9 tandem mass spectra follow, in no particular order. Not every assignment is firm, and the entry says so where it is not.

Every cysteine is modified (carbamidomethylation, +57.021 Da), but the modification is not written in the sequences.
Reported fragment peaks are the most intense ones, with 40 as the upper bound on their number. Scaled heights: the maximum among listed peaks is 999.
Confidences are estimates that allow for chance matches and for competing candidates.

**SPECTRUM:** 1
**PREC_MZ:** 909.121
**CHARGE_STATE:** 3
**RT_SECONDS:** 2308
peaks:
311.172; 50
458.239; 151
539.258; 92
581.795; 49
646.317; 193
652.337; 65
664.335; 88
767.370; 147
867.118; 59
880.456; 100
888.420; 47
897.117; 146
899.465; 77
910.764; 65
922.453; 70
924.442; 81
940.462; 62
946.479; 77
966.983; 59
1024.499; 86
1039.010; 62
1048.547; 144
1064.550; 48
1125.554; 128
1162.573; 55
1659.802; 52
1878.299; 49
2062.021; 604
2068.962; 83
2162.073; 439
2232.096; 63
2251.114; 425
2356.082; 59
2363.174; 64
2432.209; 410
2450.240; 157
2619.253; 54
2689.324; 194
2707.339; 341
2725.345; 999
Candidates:
#1 AGFSLSTPFRPCIENPALDLSNYR: 0.99
Explained intensity: 58%
Bonds covered: 12 of 23
Organism: Mus musculus
Fragment matches:
2725.345 → precursor
2062.021 → y17
2432.209 → y21-H2O
646.317 → y11++
2450.240 → y21
458.239 → b5-H2O
767.370 → y6
1048.547 → y9
1125.554 → y19++
880.456 → y7
539.258 → y4
664.335 → b7
652.337 → y5
2363.174 → y20
2232.096 → y19-H2O
1162.573 → y10
1659.802 → b15-H2O
581.795 → y10++
1064.550 → b10

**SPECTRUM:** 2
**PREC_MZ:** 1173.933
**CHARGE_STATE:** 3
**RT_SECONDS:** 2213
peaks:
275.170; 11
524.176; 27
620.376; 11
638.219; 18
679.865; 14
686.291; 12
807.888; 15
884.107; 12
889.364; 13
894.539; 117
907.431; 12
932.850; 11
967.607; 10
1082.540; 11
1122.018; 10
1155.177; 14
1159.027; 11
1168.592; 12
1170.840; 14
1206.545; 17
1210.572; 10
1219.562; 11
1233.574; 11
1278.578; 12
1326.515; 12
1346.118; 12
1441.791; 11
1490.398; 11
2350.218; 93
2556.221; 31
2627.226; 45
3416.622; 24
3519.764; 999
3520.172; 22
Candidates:
#1 YECANPVAWPHSQLPSSLSTSELAPALPAVAQK: 0.60
#2 other: 0.40
Fragment matches:
3519.764 → precursor
894.539 → y9
524.176 → b4
638.219 → b5
1441.791 → y28++
275.170 → y2

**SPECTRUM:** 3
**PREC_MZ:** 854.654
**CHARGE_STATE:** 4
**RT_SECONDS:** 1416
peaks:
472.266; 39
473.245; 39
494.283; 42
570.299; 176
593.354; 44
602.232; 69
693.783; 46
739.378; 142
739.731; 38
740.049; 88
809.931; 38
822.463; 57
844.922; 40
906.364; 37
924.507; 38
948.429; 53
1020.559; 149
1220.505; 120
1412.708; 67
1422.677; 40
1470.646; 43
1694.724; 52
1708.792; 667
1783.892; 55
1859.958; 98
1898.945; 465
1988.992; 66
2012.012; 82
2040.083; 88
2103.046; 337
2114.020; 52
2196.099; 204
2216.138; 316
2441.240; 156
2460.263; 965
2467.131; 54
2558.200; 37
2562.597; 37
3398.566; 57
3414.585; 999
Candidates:
#1 DEYVHDFEGQPSLPTEGHSIQTIQHPPSNR: 0.60
#2 other: 0.40
Fragment matches:
1898.945 → y17
2196.099 → y20
570.299 → y5
1220.505 → b10
2012.012 → y18
602.232 → b10-NH3++
1783.892 → y16-H2O
693.783 → b12-H2O++
473.245 → y4
906.364 → b7

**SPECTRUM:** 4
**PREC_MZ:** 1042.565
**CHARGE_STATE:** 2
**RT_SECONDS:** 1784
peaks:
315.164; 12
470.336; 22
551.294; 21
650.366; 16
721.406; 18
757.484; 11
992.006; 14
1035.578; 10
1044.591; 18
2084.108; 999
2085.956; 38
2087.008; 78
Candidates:
#1 SQVVHVAQEAYDSSLPLIK: 0.90
Explained intensity: 88%
Bonds covered: 7 of 18
Organism: Mus musculus
Fragment matches:
2084.108 → precursor
470.336 → y4
551.294 → b5
721.406 → b7
650.366 → b6
315.164 → b3
757.484 → y7
1035.578 → y9

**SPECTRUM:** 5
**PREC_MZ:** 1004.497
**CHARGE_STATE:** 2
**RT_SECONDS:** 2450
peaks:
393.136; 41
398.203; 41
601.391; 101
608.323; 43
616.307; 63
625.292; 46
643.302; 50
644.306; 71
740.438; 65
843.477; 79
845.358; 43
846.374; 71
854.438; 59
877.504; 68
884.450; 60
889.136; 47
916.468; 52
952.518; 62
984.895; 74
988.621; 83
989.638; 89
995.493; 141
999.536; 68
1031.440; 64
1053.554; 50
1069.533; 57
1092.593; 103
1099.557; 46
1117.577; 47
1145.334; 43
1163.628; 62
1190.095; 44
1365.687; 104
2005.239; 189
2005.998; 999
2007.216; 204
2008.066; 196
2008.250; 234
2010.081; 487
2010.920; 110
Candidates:
#1 ASQDQLSDASQEFIDILK: 0.90
Explained intensity: 16%
Bonds covered: 5 of 17
Organism: Mus musculus
Fragment matches:
995.493 → precursor-H2O++
1365.687 → y12
1092.593 → y9
601.391 → y5
877.504 → y7
1163.628 → y10
643.302 → b6
625.292 → b6-H2O
845.358 → b8

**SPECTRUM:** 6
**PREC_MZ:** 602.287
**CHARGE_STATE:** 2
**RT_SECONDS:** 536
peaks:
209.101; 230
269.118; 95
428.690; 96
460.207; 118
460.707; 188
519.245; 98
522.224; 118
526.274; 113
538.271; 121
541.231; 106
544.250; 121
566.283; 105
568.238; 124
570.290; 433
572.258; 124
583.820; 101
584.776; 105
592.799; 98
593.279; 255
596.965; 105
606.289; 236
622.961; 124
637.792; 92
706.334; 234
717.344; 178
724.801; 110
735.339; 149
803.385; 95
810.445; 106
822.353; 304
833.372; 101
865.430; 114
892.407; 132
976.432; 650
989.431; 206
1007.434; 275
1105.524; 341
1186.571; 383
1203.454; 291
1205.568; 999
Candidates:
#1 LNGPSESSEQR: 0.99
Explained intensity: 23%
Bonds covered: 6 of 10
Organism: Mus musculus
Fragment matches:
976.432 → y9
822.353 → y7
593.279 → precursor-H2O++
606.289 → y5
735.339 → y6
460.207 → y8++
519.245 → y4

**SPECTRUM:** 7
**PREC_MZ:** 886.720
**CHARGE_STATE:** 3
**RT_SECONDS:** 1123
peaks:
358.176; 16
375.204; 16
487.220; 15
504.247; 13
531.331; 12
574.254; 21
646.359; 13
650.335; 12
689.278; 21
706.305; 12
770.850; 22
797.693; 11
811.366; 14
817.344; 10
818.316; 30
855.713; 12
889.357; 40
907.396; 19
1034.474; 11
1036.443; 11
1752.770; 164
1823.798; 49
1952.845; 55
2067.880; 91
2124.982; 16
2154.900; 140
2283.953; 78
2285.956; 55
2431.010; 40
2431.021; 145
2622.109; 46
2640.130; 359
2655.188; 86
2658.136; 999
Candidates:
#1 QVFESDEAPDGSSYQDEQDDLKR: 0.90
Explained intensity: 74%
Bonds covered: 10 of 22
Organism: Mus musculus
Fragment matches:
2658.136 → precursor
1752.770 → y15
2431.021 → y21
2154.900 → y19
2067.880 → y18
2283.953 → y20
1952.845 → y17
1823.798 → y16
889.357 → b8-NH3
818.316 → b7-NH3
770.850 → y13++
689.278 → b6-NH3
574.254 → b5-NH3
375.204 → b3
358.176 → b3-NH3
487.220 → b4-NH3
504.247 → b4
646.359 → y5
706.305 → b6
531.331 → y4
817.344 → b7-H2O

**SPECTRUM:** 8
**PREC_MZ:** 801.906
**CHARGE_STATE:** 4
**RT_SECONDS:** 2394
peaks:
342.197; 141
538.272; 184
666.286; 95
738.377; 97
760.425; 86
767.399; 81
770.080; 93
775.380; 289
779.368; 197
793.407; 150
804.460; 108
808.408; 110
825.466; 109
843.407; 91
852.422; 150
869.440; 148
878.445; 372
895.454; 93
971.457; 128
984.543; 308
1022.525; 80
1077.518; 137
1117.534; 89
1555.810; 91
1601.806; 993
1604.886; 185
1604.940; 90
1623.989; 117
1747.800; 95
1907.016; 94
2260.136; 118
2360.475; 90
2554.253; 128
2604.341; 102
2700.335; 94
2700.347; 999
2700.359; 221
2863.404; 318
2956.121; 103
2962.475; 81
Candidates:
#1 EIVYPTIEETHWLSNLESTHWLEHIK: 0.60
#2 other: 0.40
Fragment matches:
2700.347 → y22
2863.404 → y23
342.197 → b3
2260.136 → y18
825.466 → y6
2962.475 → y24

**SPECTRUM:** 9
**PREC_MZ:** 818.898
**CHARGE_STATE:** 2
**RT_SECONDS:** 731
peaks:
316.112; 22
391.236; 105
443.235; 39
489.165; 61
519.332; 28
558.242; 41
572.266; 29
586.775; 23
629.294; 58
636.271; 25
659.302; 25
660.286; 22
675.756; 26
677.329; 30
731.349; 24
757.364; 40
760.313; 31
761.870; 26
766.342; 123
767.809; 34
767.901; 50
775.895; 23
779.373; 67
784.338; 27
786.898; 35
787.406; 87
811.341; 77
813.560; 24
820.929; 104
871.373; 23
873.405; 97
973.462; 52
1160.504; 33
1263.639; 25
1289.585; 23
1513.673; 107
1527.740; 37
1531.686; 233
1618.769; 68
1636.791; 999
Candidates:
#1 M(ox)PEDGLSEDKKPFK: 0.90
Explained intensity: 44%
Bonds covered: 4 of 13
Organism: Mus musculus
Fragment matches:
1636.791 → precursor
391.236 → y3
811.341 → b8-CH4SO
489.165 → b4
786.898 → precursor-CH4SO++
519.332 → y4
1263.639 → y11

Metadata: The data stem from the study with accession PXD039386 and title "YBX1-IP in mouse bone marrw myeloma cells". Sample: Mus musculus. Conditions of this sample: material: bone marrow myeloma cells; treatment: immunoprecipitation with anti-YBX1 antibody; extract: YBX1 immunoprecipitate, in-gel trypsin digest. The protease here was trypsin. Acquired on Q Exactive HF with CID.